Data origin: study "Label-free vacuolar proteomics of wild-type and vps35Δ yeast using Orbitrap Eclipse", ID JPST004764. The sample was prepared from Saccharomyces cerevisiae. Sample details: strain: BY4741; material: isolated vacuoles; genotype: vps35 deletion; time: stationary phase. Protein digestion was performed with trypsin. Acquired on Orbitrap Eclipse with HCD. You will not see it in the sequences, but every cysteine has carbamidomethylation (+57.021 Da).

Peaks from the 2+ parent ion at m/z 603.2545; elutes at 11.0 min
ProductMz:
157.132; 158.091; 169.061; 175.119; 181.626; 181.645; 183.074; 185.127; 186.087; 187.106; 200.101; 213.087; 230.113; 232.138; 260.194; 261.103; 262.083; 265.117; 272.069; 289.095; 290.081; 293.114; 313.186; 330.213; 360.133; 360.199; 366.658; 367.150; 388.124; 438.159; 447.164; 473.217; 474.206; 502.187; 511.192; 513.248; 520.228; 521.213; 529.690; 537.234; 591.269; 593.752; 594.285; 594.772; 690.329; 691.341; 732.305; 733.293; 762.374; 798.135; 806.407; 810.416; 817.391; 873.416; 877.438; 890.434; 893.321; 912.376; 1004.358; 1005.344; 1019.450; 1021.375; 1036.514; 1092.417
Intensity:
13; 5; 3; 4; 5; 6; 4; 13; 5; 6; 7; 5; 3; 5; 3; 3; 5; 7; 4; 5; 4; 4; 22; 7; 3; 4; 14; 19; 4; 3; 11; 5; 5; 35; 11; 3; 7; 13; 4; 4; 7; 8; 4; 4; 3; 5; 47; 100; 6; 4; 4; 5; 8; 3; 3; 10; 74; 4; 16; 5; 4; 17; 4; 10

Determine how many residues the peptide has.
The peptide is 10 residues long.

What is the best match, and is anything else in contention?
LAQCPDCQ[Deamidated]GR
Confidence in the match: fairly confident
Close rivals: none in contention

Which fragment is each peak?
{"a2": 157.132, "y1-NH3": 158.091, "y1": 175.119, "b2": 185.127, "int(AQ)": 200.101, "int(PD)": 213.087, "y2": 232.138, "int(QC-CO)": 261.103, "int(CQ[Deamidated]-CO)": 262.083, "int(QC)": 289.095, "int(CQ[Deamidated])": 290.081, "b3": 313.186, "int(AQC)": 360.133, "y6²⁺": 367.150, "y7-H2O²⁺": 438.159, "y7²⁺": 447.164, "b4": 473.217, "y8-H2O²⁺": 502.187, "y8²⁺": 511.192, "y4": 521.213, "y6": 733.293, "y7": 893.321, "y8-NH3": 1004.358, "y8": 1021.375, "y9": 1092.417}

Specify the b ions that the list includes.
b2, b3 and b4.

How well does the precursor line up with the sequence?
Error -1.7 ppm vs. calculated m/z 603.2555.